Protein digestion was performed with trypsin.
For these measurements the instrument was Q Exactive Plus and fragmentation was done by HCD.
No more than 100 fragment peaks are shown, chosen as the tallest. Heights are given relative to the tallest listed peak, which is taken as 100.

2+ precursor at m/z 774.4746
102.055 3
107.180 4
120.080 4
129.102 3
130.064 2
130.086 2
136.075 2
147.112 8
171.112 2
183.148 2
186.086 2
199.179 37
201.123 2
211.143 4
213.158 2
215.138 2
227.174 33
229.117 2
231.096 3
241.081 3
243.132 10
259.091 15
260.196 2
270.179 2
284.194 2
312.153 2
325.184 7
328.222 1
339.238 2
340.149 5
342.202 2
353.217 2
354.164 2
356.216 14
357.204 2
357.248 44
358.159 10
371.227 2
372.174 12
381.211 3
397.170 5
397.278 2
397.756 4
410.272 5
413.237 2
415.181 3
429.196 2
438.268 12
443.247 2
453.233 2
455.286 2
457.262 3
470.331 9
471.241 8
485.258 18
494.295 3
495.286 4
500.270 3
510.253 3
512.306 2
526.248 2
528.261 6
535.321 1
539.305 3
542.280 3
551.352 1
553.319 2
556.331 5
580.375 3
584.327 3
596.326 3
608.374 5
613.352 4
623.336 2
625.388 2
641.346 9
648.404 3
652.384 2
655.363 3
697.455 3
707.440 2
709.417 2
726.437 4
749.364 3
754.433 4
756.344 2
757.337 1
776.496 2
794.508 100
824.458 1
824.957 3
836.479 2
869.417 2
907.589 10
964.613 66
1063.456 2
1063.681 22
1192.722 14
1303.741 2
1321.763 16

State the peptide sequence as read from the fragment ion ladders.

The neutral mass of the precursor (m/z 774.4746, 2+) is 1546.935 Da.

y series, C-terminal end first, starting from the mass of water plus a proton (19.018):
y1 147.112: +128.094 = K
y2 260.196: +113.084 = L/I
y3 357.248: +97.052 = P
y4 470.331: +113.083 = L/I
y 697.455: +227.124 = possibly A + R, or L/I + N, or Q + V
y 794.508: +97.053 = P
y 907.589: +113.081 = L/I
y 964.613: +57.024 = G
y 1063.681: +99.068 = V
y 1192.722: +129.041 = E
y 1321.763: +129.041 = E
Delta (MH+ - last y): 226.18 = perhaps L/I + L/I

We read the b series from the N-terminus, starting from a proton (1.007):
b2 227.174: +226.167 = perhaps L/I + L/I
b3 356.216: +129.042 = E
b4 485.258: +129.042 = E
b5 584.327: +99.069 = V
b6 641.346: +57.019 = G
b7 754.433: +113.087 = L/I

Putting the steps together: <226.167>EEVGLP<227.124>LPLK. This is not a full sequence. Each L may be isoleucine.

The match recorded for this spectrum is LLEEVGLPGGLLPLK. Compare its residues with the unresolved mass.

The gap of 226.167 is LL, calculated 226.168.
The gap of 227.124 is GGL, calculated 227.127.
The peptide's calculated mass is 1546.933 Da.

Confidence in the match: 0.99
Matched peaks: 102.055 E immonium, 129.102 y1-H2O, 130.086 y1-NH3, 147.112 y1, 171.112 int. GL, 183.148 int. LP-CO, 199.179 a2, 201.123 int. EV-CO, 211.143 int. LP, 215.138 int. LE-CO, 227.174 b2, 229.117 int. EV, 231.096 int. EE-CO, 241.081 int. EE-H2O, 243.132 int. LE, 259.091 int. EE, 260.196 y2, 270.179 int. VGL, 284.194 int. GLL, 325.184 int. GLPG, 328.222 a3, 339.238 y3-H2O, 340.149 int. EEV-H2O, 354.164 int. LEE-H2O, 356.216 b3, 357.248 y3, 358.159 int. EEV, 372.174 int. LEE, 397.756 y8^2, 415.181 int. EEVG, 438.268 int. PGGLL, 457.262 a4, 470.331 y4, 471.241 int. LEEV, 485.258 b4, 535.321 int. PGGLLP, 556.331 a5, 584.327 b5, 613.352 a6, 623.336 b6-H2O, 641.346 b6, 652.384 y13-H2O^2, 697.455 y7, 709.417 y14-NH3^2, 726.437 a7, 754.433 b7, 794.508 y8, 907.589 y9, 964.613 y10, 1063.681 y11, 1192.722 y12, 1321.763 y13